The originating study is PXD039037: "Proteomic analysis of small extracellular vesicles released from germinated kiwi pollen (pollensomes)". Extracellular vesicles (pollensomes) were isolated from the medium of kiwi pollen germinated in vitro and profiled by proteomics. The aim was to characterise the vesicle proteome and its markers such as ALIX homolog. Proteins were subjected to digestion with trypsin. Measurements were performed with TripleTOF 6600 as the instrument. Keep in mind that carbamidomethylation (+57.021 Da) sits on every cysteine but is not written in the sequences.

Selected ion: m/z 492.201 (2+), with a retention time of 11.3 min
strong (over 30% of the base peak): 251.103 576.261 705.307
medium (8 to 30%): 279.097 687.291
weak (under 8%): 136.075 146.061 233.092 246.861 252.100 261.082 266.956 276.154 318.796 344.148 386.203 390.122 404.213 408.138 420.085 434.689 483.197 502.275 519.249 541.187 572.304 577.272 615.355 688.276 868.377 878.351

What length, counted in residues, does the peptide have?
8 residues long.

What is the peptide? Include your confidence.
DYEGDQEK
Estimated probability: 0.99

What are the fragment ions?
immonium Y (136.08), a2+ (251.10), b2-H2O+ (261.08), y2+ (276.15), b2+ (279.10), y6-H2O++ (344.15), y3-H2O+ (386.20), y3+ (404.21), b3+ (408.14), y7++ (434.69), precursor-H2O++ (483.20), y4+ (519.25), y5+ (576.26), y6-H2O+ (687.29), y6-NH3+ (688.28), y6+ (705.31), y7+ (868.38)

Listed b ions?
b2 and b3.

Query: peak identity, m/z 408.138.
What appears at m/z 408.138 is b3+, namely the first 3 residues (DYE), charge 1+.